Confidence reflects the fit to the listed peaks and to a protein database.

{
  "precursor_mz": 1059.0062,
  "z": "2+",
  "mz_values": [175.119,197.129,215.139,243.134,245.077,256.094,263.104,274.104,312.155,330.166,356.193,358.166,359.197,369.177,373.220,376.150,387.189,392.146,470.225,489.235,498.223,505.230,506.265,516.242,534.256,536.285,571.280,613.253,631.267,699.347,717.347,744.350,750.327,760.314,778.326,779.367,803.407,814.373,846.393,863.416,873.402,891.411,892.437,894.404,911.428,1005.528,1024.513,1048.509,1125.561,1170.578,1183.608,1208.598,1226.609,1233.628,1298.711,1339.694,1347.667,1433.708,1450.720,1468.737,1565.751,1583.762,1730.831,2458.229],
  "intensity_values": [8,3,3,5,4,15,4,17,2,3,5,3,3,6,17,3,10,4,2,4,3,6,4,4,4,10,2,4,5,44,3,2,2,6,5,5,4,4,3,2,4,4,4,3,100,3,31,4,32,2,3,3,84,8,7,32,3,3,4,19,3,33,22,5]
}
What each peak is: y7 = 911.428 | y10 = 1226.609 | y5 = 699.347 | y13 = 1583.762 | y11 = 1339.694 | y9 = 1125.561 | y8 = 1024.513 | y14 = 1730.831 | y12 = 1468.737 | y3 = 373.220 | b3 = 274.104 | b3-H2O = 256.094 | y4 = 536.285 | b4 = 387.189 | y1 = 175.119 | int(ELFD) = 505.230 | b7-H2O = 760.314 | b4-H2O = 369.177 | y3-NH3 = 356.193 | b7 = 778.326 | int(EL) = 243.134 | b5-H2O = 516.242 | b8-H2O = 873.402 | int(FDE) = 392.146 | b8 = 891.411 | int(FD) = 263.104 | a5 = 506.265 | y12-H2O = 1450.720 | int(DE) = 245.077 | y6 = 814.373 | b5 = 534.256 | int(LPDY) = 489.235 | int(SEL) = 330.166 | y10-H2O = 1208.598 | y7-NH3 = 894.404 | int(PDY) = 376.150 | int(IT-H2O) = 197.129 | int(IT) = 215.139 | y13-H2O = 1565.751 | int(SEL-H2O) = 312.155 | a8 = 863.416 | a7 = 750.327
Suggested sequence: GSELFDEITTLPDYYPTR (0.99)
Molecular formula: C96H141N21O33; Error: -1.0 ppm; Share of listed intensity explained: 87%; Bonds covered: 14 of 17; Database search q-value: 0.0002; Protein's organism: Streptomyces rimosus; Measured neutral mass: 2115.998 Da

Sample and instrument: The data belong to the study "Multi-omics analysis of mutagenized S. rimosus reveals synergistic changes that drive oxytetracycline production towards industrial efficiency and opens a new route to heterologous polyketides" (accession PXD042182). Organism of origin: Streptomyces rimosus subsp. rimosus. Digestion was done with trypsin. MS/MS acquired on Q Exactive HF. Note that fragments of known charge are reported as if singly charged.